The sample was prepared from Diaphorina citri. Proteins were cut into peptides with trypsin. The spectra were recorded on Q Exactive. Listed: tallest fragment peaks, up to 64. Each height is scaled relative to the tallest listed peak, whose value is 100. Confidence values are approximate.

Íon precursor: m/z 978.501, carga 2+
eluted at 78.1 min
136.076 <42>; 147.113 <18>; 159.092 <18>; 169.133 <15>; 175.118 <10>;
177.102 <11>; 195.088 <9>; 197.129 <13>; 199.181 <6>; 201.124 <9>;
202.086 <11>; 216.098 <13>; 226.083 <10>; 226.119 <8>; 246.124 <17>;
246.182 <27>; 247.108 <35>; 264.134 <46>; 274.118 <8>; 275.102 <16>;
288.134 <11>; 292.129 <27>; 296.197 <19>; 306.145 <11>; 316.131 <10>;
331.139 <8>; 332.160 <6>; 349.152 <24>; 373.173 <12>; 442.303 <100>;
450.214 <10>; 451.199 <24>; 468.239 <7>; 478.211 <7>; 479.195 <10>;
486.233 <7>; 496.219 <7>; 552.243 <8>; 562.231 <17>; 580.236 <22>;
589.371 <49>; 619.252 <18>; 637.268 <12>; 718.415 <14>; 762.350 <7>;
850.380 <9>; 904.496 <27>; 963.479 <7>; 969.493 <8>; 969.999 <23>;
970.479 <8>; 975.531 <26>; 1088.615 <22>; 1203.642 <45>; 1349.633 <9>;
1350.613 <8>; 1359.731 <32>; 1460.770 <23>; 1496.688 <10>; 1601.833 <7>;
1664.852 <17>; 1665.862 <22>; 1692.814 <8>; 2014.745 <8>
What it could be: {"QYGFTGVDLAWEFPVVK": 0.99}
Modified residues: none
Formula: C95H134N20O25
Theoretical neutral mass: 1954.9829 Da
Matched intensity: 70%
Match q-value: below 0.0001
Residues whose order the peaks leave open: Q1-Y2, G6-V7, P14-V15
Peak assignments:
136.076 <42> Y immonium; 147.113 <18> y(1); 159.092 <18> W immonium; 169.133 <15> int. PV-CO; 175.118 <10> unknown;
177.102 <11> unknown; 195.088 <9> unknown; 197.129 <13> int. PV; 199.181 <6> unknown; 201.124 <9> unknown;
202.086 <11> unknown; 216.098 <13> unknown; 226.083 <10> unknown; 226.119 <8> unknown; 246.124 <17> unknown;
246.182 <27> y(2); 247.108 <35> unknown; 264.134 <46> a(2); 274.118 <8> b(2)-H2O; 275.102 <16> b(2)-NH3;
288.134 <11> int. WE-CO; 292.129 <27> b(2); 296.197 <19> int. PVV; 306.145 <11> int. GFT; 316.131 <10> int. WE;
331.139 <8> b(3)-H2O; 332.160 <6> unknown; 349.152 <24> b(3); 373.173 <12> int. TGVD; 442.303 <100> y(4);
450.214 <10> unknown; 451.199 <24> unknown; 468.239 <7> unknown; 478.211 <7> b(4)-H2O; 479.195 <10> b(4)-NH3;
486.233 <7> int. DLAW; 496.219 <7> b(4); 552.243 <8> unknown; 562.231 <17> unknown; 580.236 <22> b(5)-NH3;
589.371 <49> y(5); 619.252 <18> unknown; 637.268 <12> b(6)-NH3; 718.415 <14> y(6); 762.350 <7> unknown;
850.380 <9> b(8)-H2O; 904.496 <27> y(7); 963.479 <7> unknown; 969.493 <8> parent-H2O^2; 969.999 <23> unknown;
970.479 <8> unknown; 975.531 <26> y(8); 1088.615 <22> y(9); 1203.642 <45> y(10); 1349.633 <9> unknown;
1350.613 <8> b(12)-NH3; 1359.731 <32> y(12); 1460.770 <23> y(13); 1496.688 <10> b(13)-H2O; 1601.833 <7> unknown;
1664.852 <17> unknown; 1665.862 <22> unknown; 1692.814 <8> b(15)-H2O; 2014.745 <8> unknown